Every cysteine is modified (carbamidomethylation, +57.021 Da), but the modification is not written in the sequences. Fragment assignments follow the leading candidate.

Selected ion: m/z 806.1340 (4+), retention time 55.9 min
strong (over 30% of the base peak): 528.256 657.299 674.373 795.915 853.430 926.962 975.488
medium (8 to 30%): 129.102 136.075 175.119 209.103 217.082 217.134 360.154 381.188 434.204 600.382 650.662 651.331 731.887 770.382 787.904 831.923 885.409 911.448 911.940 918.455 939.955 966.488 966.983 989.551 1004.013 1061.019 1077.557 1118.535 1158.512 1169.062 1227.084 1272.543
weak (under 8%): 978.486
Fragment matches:
600.382,y5
674.373,y11^2
731.887,y12^2 +D
795.915,y13^2 +Q
853.430,y14^2 +D
926.962,y15^2 +F
975.488,y16^2 +P
650.662,y16^3
1061.019,y18^2 +GN
1118.535,y19^2 +D
1169.062,y20^2 +T
209.103,b2 +HA
381.188,b4 +TA
528.256,b5 +F
657.299,b6 +E
770.382,b7 +L
885.409,b8 +D
1158.512,b11 +TDG
1272.543,b12 +N
129.102,y1-H2O
918.455,y15-NH3^2
966.488,y16-H2O^2
966.983,y16-NH3^2
434.204,b8-H2O^2
217.082,DT internal
360.154,PFD internal
136.075,Y immonium
Assignment: HATAFELDTDGNPFDQDIYGREELRSPK
Confidence: near certain, 99%
Runners-up: -
Calculated monoisotopic mass: 3220.5061 Da
Error: +0.2 ppm
Intensity explained: 80%
Protein's organism: Homo sapiens

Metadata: Species sampled: Homo sapiens. Recorded for this sample: clinical group: histologically normal; time: fetal; material: ovary; extract: basic reversed-phase peptide fractionation; method: basic reversed-phase fractionation, LTQ Orbitrap Elite; fraction: 07. The peptide ions were fragmented by HCD.